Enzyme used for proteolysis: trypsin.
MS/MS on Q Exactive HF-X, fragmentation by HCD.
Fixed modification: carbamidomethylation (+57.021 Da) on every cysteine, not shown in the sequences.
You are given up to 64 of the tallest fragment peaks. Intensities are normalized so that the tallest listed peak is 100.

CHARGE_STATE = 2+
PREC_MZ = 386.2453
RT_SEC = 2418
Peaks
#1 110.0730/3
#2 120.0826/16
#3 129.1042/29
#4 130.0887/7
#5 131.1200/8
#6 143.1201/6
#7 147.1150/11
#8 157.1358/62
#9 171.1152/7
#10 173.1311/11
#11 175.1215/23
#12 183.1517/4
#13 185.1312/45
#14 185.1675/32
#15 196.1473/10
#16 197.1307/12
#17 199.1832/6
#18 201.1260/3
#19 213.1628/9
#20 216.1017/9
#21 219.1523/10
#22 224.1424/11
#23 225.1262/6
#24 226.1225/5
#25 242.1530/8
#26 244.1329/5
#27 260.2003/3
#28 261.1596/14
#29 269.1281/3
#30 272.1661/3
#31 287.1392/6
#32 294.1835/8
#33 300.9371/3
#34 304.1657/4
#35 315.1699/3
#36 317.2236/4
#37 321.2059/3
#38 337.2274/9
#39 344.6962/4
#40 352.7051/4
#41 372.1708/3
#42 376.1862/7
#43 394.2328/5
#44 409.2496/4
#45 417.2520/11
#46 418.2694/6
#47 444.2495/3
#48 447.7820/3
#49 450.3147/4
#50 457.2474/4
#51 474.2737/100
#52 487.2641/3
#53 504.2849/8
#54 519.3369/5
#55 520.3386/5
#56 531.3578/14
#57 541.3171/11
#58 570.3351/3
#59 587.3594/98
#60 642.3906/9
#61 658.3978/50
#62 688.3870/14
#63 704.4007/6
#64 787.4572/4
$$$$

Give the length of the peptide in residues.
7 residues.

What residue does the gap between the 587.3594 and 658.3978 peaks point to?
Measured gap 71.0384 versus residue mass 71.0371: a match to alanine (A).

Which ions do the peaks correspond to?
474.27 -> y4, 587.36 -> y5, 157.14 -> a2, 658.40 -> y6, 185.13 -> b2, 175.12 -> y1, 417.25 -> y3, 337.23 -> b4-H2O, 242.15 -> int. AIG, 294.18 -> y5 2+, 171.12 -> int. IG, 287.14 -> y2-NH3, 143.12 -> int. IG-CO, 304.17 -> y2, 450.31 -> b5-H2O, 457.25 -> y4-NH3, 570.34 -> y5-NH3

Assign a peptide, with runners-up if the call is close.
LAIGIER (prob. 99%)